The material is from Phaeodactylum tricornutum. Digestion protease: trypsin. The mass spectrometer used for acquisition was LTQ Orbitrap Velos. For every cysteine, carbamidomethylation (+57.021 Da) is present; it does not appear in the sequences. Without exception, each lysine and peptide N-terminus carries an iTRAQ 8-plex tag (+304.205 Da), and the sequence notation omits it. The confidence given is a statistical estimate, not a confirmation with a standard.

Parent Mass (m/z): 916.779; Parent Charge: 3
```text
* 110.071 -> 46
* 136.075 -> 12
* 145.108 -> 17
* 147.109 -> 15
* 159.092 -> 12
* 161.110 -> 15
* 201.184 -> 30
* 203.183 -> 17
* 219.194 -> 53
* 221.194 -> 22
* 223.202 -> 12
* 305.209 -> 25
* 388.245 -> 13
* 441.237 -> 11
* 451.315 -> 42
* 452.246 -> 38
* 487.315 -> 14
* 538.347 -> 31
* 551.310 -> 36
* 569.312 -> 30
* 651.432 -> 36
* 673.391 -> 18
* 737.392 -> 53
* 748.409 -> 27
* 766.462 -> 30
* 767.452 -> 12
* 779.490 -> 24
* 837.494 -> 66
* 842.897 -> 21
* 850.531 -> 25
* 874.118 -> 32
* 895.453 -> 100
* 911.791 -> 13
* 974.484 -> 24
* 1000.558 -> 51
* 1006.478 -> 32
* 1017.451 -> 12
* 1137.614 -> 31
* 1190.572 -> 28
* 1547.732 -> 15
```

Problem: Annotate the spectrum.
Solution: y1 +K = 451.315, y2 +S = 538.347, y3 +L = 651.432, y4 +D = 766.462, y5 +A = 837.494, y6 +Y = 1000.558, y7 +H = 1137.614, y7++ = 569.312, y15++ = 1006.478, b1 +M[+15.9949] = 452.246, b2 +V = 551.310, b3 +W = 737.392, y15-CH4SO++ = 974.484, b2-CH4SO = 487.315, b3-CH4SO = 673.391, b11-CH4SO = 1547.732, precursor-CH4SO+++ = 895.453, immonium H = 110.071, immonium Y = 136.075, immonium W = 159.092, intact tag = 305.209

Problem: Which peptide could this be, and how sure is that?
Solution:
1. M[+15.9949]VWPTEEM[+15.9949]AAEHYADLSK: 0.99